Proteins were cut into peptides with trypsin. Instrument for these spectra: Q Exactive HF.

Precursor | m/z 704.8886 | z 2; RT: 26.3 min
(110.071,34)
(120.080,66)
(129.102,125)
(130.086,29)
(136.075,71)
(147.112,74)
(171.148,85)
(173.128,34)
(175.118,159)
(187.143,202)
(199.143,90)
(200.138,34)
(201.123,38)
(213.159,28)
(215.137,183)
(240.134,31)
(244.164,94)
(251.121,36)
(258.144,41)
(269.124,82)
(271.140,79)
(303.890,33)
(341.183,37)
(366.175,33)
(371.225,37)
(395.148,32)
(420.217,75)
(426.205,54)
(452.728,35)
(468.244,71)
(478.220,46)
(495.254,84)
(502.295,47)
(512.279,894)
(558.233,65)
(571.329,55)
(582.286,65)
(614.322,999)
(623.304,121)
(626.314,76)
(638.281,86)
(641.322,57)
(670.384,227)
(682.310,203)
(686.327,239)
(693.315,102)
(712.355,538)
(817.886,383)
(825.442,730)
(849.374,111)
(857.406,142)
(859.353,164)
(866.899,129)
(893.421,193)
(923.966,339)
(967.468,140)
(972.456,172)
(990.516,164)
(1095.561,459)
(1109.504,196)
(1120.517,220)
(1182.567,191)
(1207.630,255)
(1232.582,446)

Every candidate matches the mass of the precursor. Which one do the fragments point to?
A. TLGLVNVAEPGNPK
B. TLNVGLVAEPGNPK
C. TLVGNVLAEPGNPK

C
Compare the matched b and y ions: 6 for A, 6 for B and 9 for C.

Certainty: very high, 99%
Assigned peaks:
- y1, 147.112
- y2, 244.164
- y5, 512.279
- y6, 641.322
- y7, 712.355
- y8, 825.442
- y11, 1095.561
- b2, 215.137
- b4, 371.225
- y1-H2O, 129.102
- y1-NH3, 130.086
- y3-NH3, 341.183
- y5-NH3, 495.254
- y6-H2O, 623.304
- b5-NH3, 468.244
- a2, 187.143
- int. PGN, 269.124
- int. VGN, 271.140
- int. PGNP, 366.175